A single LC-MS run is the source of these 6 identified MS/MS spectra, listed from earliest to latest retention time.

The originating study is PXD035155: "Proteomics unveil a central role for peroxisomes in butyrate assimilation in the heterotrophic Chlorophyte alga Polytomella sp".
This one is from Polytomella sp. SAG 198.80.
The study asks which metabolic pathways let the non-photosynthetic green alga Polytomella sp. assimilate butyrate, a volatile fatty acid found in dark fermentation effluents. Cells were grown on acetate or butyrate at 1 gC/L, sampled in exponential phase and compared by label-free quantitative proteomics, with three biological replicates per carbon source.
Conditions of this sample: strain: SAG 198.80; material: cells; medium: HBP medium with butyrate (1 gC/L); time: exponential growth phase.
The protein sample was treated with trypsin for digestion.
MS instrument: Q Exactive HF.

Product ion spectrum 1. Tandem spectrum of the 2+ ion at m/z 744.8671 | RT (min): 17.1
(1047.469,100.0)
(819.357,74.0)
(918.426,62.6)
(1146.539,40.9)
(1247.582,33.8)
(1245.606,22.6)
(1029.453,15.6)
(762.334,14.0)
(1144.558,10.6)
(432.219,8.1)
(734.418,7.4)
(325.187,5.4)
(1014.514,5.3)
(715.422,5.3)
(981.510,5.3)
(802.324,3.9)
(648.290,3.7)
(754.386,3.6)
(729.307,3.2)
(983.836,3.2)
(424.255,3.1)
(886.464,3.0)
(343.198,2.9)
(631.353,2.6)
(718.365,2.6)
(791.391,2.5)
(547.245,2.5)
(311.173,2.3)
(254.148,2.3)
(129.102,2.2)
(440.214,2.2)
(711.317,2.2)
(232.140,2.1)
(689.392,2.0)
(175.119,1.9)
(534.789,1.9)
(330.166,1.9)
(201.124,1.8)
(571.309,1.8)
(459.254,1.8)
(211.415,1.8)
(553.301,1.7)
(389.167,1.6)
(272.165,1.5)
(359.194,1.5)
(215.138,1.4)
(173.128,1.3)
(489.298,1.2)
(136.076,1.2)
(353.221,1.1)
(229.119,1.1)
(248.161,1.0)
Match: AGITVEVGNTDAEGR
Confidence in the match: near certain
Runners-up: none close
Modified residues: none | Monoisotopic mass: 1487.7216 Da | Protein match: Cytosol aminopeptidase domain-containing protein (PPAR00522_LOCUS12525, A0A7S0V3D5)
Fragment annotation: 175.119 = y1, 232.140 = y2, 432.219 = y4, 547.245 = y5, 648.290 = y6, 762.334 = y7, 819.357 = y8, 918.426 = y9, 1047.469 = y10, 1146.539 = y11, 1247.582 = y12, 343.198 = b4, 571.309 = b6, 802.324 = y8-NH3, 1029.453 = y10-H2O, 325.187 = b4-H2O, 424.255 = b5-H2O, 553.301 = b6-H2O, 173.128 = TV-CO internal, 201.124 = TV internal, 215.138 = IT internal, 229.119 = VE internal, 330.166 = TVE internal

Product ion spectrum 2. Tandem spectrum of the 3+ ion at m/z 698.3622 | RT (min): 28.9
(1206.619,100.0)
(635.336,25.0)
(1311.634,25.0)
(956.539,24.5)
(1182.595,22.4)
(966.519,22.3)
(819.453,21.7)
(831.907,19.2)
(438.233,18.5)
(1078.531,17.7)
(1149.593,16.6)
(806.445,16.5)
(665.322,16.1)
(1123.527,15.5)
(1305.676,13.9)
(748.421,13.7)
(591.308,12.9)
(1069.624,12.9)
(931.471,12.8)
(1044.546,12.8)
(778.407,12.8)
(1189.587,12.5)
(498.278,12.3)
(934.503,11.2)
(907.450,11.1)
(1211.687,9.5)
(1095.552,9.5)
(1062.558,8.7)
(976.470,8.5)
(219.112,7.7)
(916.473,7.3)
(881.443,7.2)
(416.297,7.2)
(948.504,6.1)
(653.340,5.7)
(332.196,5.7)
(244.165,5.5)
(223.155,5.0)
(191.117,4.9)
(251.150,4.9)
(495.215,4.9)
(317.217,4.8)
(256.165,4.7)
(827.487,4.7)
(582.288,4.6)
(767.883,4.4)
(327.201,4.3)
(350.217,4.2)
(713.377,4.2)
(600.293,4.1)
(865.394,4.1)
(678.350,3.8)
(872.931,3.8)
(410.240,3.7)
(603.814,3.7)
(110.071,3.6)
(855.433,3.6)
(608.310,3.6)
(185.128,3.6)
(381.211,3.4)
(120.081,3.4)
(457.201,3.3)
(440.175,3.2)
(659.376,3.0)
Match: AFIVGADNVGSQQFQDIRK
Confidence in the match: near certain
Runners-up: none close
Modified residues: none | Monoisotopic mass: 2092.0702 Da | Protein match: 60S acidic ribosomal protein P0 (PPAR00522_LOCUS22097, A0A7S0YXH1)
Fragment annotation: 416.297 = y3, 659.376 = y5, 806.445 = y6, 934.503 = y7, 1062.558 = y8, 1149.593 = y9, 1206.619 = y10, 603.814 = y10²⁺, 1305.676 = y11, 653.340 = y11²⁺, 767.883 = y13²⁺, 831.907 = y15²⁺, 881.443 = y16²⁺, 219.112 = b2, 332.196 = b3, 1044.546 = y8-H2O, 1189.587 = y10-NH3, 872.931 = y16-NH3²⁺, 191.117 = a2, 120.081 = F immonium
Looks chimeric with: LAAAIEQQTLLPK/2 at m/z 698.41, with 185.128 = b2, 244.165 = y2, 256.165 = b3, 327.201 = b4, 827.487 = y7, 956.539 = y8, 1069.624 = y9, 1211.687 = y11

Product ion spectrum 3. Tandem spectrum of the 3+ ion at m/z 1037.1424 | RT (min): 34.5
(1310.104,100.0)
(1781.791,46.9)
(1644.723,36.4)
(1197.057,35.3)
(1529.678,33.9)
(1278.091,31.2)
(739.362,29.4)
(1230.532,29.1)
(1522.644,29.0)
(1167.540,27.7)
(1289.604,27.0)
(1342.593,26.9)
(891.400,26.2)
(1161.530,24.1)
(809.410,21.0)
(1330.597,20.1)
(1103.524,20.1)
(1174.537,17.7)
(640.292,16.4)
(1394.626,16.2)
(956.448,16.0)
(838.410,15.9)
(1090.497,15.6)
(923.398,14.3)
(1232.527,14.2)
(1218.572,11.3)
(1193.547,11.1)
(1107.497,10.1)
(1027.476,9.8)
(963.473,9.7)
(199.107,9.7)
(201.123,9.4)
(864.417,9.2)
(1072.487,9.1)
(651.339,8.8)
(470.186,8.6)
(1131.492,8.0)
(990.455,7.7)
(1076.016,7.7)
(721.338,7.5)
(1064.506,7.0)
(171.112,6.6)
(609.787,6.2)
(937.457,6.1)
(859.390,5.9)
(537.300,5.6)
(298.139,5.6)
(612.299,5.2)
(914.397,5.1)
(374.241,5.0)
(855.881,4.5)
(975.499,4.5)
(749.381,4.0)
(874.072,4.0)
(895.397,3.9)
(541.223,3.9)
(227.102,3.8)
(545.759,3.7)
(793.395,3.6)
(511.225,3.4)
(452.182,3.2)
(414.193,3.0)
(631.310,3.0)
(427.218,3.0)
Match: DLPTPEAGDAVVVHDAGAYGM(ox)AM(ox)ASNYNLK
Confidence in the match: very likely
Runners-up: none close
Modified residues: oxidation on M21 and oxidation on M23 | Monoisotopic mass: 3108.4169 Da
Fragment annotation: 374.241 = y3, 537.300 = y4, 651.339 = y5, 809.410 = y7, 956.448 = y8, 1027.476 = y9, 1174.537 = y10, 1394.626 = y12, 1522.644 = y14, 923.398 = y17²⁺, 1193.547 = y23²⁺, 427.218 = b4, 721.338 = y6-NH3, 1167.540 = y11-CH4SO, 1644.723 = y16-CH4SO, 1781.791 = y17-CH4SO, 891.400 = y17-CH4SO²⁺, 914.397 = y17-H2O²⁺, 201.123 = a2

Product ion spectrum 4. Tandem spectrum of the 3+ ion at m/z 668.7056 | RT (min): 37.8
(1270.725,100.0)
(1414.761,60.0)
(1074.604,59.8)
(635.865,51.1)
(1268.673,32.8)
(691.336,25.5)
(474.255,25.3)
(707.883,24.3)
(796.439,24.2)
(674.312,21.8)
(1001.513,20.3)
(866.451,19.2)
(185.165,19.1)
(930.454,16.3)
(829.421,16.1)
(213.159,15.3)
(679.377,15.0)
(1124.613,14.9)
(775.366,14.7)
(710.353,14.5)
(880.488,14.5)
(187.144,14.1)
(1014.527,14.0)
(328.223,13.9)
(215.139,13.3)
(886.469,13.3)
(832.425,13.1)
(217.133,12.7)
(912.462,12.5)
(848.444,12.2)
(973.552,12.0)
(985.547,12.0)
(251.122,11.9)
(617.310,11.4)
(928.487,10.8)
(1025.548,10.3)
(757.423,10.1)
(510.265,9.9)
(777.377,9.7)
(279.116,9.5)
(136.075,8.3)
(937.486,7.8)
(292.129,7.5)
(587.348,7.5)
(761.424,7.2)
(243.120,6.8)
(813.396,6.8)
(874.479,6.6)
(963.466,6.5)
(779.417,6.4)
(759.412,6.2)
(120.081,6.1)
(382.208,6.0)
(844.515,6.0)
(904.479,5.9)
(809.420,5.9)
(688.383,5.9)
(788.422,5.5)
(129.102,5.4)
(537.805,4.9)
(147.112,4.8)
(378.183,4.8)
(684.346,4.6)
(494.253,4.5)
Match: IVMFVGSPVTEEKEVLVK
Confidence in the match: near certain
Runners-up: none close
Modified residues: none | Monoisotopic mass: 2003.1013 Da | Protein match: 26S proteasome non-ATPase regulatory subunit 4 homolog (PPAR00522_LOCUS6014, A0A7S0UUQ9)
Fragment annotation: 147.112 = y1, 844.515 = y7, 973.552 = y8, 1074.604 = y9, 537.805 = y9²⁺, 587.348 = y10²⁺, 1270.725 = y11, 635.865 = y11²⁺, 679.377 = y12²⁺, 1414.761 = y13, 707.883 = y13²⁺, 757.423 = y14²⁺, 213.159 = b2, 129.102 = y1-H2O, 937.486 = y17-NH3²⁺, 185.165 = a2, 251.122 = MF-CO internal, 279.116 = MF internal, 378.183 = VMF internal, 120.081 = F immonium

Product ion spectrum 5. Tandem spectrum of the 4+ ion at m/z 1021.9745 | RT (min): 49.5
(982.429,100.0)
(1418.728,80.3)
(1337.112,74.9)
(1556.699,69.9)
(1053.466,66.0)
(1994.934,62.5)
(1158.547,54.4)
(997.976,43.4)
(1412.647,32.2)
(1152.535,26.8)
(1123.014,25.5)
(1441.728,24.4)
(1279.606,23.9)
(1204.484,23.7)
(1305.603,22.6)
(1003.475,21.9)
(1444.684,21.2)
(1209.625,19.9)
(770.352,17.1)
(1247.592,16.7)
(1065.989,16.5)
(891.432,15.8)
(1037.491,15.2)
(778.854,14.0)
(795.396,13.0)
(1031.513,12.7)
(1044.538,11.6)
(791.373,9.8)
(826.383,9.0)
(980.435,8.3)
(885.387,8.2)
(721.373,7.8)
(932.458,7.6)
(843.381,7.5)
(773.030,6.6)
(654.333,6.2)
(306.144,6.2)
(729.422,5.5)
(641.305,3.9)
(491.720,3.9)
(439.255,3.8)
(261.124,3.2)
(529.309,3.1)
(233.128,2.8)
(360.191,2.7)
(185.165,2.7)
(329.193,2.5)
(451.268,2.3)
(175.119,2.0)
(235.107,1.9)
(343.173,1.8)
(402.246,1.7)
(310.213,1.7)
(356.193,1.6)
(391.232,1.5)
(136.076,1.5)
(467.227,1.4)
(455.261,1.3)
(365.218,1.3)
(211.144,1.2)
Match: RGEPPFSM(ox)DANLLHISYEGNALEDPYVAPDESMFTR
Confidence in the match: very likely
Runners-up: none close
Modified residues: oxidation on M8 | Monoisotopic mass: 4083.8619 Da | Protein match: argininosuccinate synthase (PPAR00522_LOCUS6991, A0A7S0YDN8)
Fragment annotation: 175.119 = y1, 641.305 = y5, 770.352 = y6, 885.387 = y7, 982.429 = y8, 491.720 = y8²⁺, 1053.466 = y9, 1152.535 = y10, 1412.647 = y12, 343.173 = b3, 1444.684 = b13, 791.373 = b14²⁺, 891.432 = b16²⁺, 1037.491 = b18²⁺, 1065.989 = b19²⁺, 1123.014 = b20²⁺, 1158.547 = b21²⁺, 1279.606 = b23²⁺, 1337.112 = b24²⁺, 233.128 = PY-CO internal, 235.107 = FS internal, 261.124 = PY internal, 356.193 = GNAL internal, 360.191 = PYV internal, 451.268 = LHIS internal, 136.076 = Y immonium

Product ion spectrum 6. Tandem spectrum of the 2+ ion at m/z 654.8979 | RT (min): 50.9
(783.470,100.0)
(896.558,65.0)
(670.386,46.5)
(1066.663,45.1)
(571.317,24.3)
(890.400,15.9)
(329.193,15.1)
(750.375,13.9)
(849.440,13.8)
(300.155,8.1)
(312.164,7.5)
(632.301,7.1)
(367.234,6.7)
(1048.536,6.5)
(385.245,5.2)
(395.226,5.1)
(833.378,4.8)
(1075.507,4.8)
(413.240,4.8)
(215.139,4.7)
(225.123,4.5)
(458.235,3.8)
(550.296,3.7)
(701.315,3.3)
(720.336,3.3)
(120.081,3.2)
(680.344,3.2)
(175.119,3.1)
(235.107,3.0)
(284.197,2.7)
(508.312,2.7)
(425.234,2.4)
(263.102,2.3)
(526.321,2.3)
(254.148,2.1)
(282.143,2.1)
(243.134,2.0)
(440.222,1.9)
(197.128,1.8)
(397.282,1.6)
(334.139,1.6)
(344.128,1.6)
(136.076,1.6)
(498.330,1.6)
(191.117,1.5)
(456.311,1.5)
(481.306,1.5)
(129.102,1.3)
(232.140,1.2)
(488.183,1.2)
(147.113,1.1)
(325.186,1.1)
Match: ELGLILVIEPGR
Confidence in the match: near certain
Runners-up: none close
Modified residues: none | Monoisotopic mass: 1307.7813 Da
Fragment annotation: 175.119 = y1, 232.140 = y2, 329.193 = y3, 458.235 = y4, 571.317 = y5, 670.386 = y6, 783.470 = y7, 896.558 = y8, 1066.663 = y10, 243.134 = b2, 300.155 = b3, 413.240 = b4, 526.321 = b5, 312.164 = y3-NH3, 440.222 = y4-H2O, 225.123 = b2-H2O, 282.143 = b3-H2O, 395.226 = b4-H2O, 508.312 = b5-H2O, 215.139 = a2, 385.245 = a4, 498.330 = a5, 284.197 = LGL internal, 397.282 = LGLI internal
Looks chimeric with: DFAQVAEFLDR/2 at m/z 655.82, with 263.102 = b2, 334.139 = b3, 550.296 = y4, 632.301 = b6, 750.375 = y6, 849.440 = y7, 1048.536 = y9